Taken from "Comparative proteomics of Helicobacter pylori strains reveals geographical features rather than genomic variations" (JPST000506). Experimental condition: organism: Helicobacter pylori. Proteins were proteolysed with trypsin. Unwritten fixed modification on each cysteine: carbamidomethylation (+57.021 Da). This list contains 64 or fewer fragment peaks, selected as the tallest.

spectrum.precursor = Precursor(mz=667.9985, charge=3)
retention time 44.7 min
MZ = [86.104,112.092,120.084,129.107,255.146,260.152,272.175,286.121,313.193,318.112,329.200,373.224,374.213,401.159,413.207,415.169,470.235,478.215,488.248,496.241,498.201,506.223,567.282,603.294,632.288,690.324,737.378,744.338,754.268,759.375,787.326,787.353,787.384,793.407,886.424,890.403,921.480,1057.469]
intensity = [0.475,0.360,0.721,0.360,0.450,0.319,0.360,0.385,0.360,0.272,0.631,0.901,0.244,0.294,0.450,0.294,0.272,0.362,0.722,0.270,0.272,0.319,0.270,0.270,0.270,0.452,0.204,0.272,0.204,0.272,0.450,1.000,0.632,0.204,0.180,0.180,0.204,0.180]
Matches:
1. MKPLSDM(ox)ALIVPSDDTPR - 70%
2. M(ox)KPLSDMALIVPSDDTPR - 30%
Positional isomers that this scan does not fully resolve.
Protein match: Phosphoheptose isomerase (gmhA, O25528)
Residues: 151-168
Organism: Helicobacter pylori
Identified fragments (best match): {"y2 +PR": 272.18, "y3 +T": 373.22, "y4 +D": 488.25, "y5 +D": 603.29, "y6 +S": 690.32, "y7 +P": 787.35, "y8 +V": 886.42, "b2 +MK": 260.15, "b8": 890.40, "y2-17": 255.15, "y4-18": 470.24, "a3": 329.20, "int PLSD": 413.21}